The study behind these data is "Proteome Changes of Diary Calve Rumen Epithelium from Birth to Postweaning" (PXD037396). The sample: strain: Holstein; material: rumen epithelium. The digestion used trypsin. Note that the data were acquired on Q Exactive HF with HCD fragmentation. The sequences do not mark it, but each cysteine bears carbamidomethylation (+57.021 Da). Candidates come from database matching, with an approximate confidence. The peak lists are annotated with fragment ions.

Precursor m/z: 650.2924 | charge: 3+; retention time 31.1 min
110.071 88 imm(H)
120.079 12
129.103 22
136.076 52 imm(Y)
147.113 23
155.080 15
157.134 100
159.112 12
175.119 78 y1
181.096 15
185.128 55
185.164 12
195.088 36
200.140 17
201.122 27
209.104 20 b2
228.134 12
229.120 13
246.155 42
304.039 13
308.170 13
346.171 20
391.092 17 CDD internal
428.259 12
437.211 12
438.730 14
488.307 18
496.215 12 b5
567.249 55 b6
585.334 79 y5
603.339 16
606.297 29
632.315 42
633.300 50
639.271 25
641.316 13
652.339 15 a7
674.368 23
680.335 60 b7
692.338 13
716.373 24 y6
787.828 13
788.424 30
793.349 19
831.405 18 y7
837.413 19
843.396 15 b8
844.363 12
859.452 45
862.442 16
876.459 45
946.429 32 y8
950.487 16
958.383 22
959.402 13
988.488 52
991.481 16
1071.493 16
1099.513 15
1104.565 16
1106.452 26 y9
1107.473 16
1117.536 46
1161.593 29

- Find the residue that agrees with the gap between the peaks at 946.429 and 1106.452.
  gap=160.023; residue=cysteine (C) with carbamidomethylation; residue mass=160.031

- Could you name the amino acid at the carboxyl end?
  It is arginine (R).

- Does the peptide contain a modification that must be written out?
  The answer is no.

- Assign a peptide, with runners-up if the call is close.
  HATGEAIYCDDMPVVDR (confident)
Apparently also in the isolation window: HGLEAVSIMDAR/2 at m/z 649.83, with b2 195.088, y2 246.155, b3 308.170, b4 437.211, y6 692.338, y8 862.442, y9 991.481, y10 1104.565, y11 1161.593